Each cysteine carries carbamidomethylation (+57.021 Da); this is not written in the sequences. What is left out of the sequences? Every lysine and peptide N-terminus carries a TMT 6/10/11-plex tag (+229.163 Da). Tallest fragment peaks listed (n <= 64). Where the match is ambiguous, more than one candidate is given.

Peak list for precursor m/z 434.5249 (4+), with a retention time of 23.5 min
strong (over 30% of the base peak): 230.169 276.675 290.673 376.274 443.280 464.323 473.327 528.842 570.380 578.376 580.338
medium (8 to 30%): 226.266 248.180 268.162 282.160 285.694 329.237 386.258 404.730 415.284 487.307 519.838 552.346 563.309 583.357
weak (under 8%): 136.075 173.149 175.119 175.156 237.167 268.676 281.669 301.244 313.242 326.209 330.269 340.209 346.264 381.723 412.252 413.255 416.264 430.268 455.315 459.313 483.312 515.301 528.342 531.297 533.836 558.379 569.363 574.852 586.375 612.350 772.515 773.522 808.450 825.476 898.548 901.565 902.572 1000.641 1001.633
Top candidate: VNHVEKPPK
Probability correct: 0.99
Formula: C71[13C]12H138N17[15N]3O19
Calculated mass: 1734.0761 Da
Matched intensity: 78%
Bonds covered: 8 of 8
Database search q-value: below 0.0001
From protein: Microtubule-associated protein 1B (MAP1B, P46821)
Organism: Homo sapiens
Stretches of unproven order: none
Peak annotations: 230.169 intact tag, 237.167 y2++, 281.669 b3-H2O++, 282.160 b3-NH3++, 285.694 y3++, 290.673 b3++, 301.244 a1, 329.237 b1, 340.209 b4++, 376.274 y1, 404.730 b5++, 415.284 a2, 430.268 precursor-NH3++++, 443.280 b2, 455.315 y2-H2O, 459.313 EK-CO internal, 464.323 y4++, 473.327 y2, 487.307 EK internal, 519.838 y5-H2O++, 528.842 y5++, 552.346 a3, 563.309 b3-NH3, 570.380 y3, 578.376 y6++, 580.338 b3, 583.357 b6++, 586.375 VEK internal, 808.450 b5

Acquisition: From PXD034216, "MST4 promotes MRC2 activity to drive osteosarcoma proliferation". Taxon: Homo sapiens. Sample conditions: strain: SaOS-2; material: osteosarcoma cells; tmt mix: MST4 overexpression and empty vector control, three replicates each. The peptides come from proteins digested with trypsin. The measurements used Orbitrap Fusion as the mass spectrometer and HCD for fragmentation.